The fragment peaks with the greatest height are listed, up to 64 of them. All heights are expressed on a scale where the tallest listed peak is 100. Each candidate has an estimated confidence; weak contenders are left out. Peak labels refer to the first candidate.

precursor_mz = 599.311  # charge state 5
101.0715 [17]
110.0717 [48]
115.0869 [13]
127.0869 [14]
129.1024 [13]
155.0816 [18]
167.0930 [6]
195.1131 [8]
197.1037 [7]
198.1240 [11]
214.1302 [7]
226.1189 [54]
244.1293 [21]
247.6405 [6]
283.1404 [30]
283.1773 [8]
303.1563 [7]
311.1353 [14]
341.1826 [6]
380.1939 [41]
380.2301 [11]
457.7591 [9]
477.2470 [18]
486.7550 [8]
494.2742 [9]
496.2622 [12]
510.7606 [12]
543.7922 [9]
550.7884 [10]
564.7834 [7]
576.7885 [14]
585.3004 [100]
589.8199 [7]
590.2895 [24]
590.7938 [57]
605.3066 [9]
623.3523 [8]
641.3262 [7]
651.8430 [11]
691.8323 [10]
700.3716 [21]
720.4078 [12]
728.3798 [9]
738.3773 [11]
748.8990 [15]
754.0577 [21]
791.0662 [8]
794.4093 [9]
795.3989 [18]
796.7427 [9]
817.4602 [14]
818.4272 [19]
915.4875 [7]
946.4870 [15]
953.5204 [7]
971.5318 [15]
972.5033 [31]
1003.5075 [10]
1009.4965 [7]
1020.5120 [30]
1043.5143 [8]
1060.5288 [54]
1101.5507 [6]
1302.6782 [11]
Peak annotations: y6 (641.3262); y7 +P (738.3773); y8 +G (795.3989); y10 +PQ (1020.5120); y10(2+) (510.7606); y13 +PGK (1302.6782); y13(2+) (651.8430); y14(2+) +P (700.3716); y15(2+) +P (748.8990); y23(3+) (754.0577); y24(3+) +Q (796.7427); b2 +PQ (226.1189); b3 +G (283.1404); b4 +P (380.1939); b5 +P (477.2470); b6 +Q (605.3066); y1-H2O (129.1024); y2-H2O (244.1293); b14-NH3(2+) (691.8323); a2 (198.1240); int(PGK) (283.1773); int(PPGK) (380.2301); int(NRPQ) (496.2622); imm(Q) (101.0715)
Top candidate: PQGPPQQGGNRPQGPPPPGKPQGPPPQGDK, 90%
Modifications: none | Formula: C130H202N42O40 | Calculated mass: 2991.5063 Da | Protein match: Basic salivary proline-rich protein 1 (PRB1, P04280) | Order not fixed by the main ion series: P1-Q2, G8-P15, P18-K20, P21-Q22, P25-K30

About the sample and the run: Origin (species): Homo sapiens. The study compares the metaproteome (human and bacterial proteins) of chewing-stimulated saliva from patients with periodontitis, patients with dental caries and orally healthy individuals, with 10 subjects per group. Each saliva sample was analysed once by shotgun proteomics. Conditions of this sample: material: stimulated saliva; extract: LysC and trypsin digest; method: nano-LC C18 reversed phase, Q Exactive HF, top12 DDA HCD. Enzyme used for proteolysis: trypsin. Fragmentation mode: HCD.